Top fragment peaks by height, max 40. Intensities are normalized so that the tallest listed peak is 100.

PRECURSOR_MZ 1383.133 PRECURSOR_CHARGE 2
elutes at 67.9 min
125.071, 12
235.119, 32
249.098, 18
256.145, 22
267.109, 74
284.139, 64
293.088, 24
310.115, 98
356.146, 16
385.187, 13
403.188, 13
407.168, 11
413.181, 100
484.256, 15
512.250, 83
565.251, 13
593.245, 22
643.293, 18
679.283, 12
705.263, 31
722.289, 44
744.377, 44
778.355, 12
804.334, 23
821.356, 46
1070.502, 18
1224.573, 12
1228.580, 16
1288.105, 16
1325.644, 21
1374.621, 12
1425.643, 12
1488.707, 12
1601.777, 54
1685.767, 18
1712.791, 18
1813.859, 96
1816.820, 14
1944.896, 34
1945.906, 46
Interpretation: (carb)-EHPWEVMPDLYFYRDPEEIEK - secure, 99%
Explained intensity: 73%
Backbone bonds with an ion: 10 of 20
Residues whose order the peaks leave open: E1-H2, P8-D9, F12-D15, P16-K21
Peak identities:
m/z 235.12: int(HP)
m/z 256.15: int(PW-CO)
m/z 284.14: int(PW)
m/z 310.12: b2
m/z 356.15: int(PEE)
m/z 407.17: b3
m/z 413.18: int(PWE)
m/z 512.25: int(PWEV)
m/z 565.25: a4
m/z 593.25: b4
m/z 643.29: int(PWEVM)
m/z 722.29: b5
m/z 744.38: y6
m/z 821.36: b6
m/z 1228.58: y19++
m/z 1288.11: y20-H2O++
m/z 1325.64: y10
m/z 1374.62: parent-NH3++
m/z 1488.71: y11
m/z 1601.78: y12
m/z 1813.86: y14
m/z 1944.90: y15
m/z 1945.91: y15 isotope

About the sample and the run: The sample was taken from Homo sapiens. Conditions of this sample: clinical group: histologically normal; time: adult; material: CD4+ T cells; extract: basic reversed-phase peptide fractionation; method: basic reversed-phase fractionation, LTQ Orbitrap Elite; fraction: 11. Digest: trypsin. Which fragmentation method? HCD.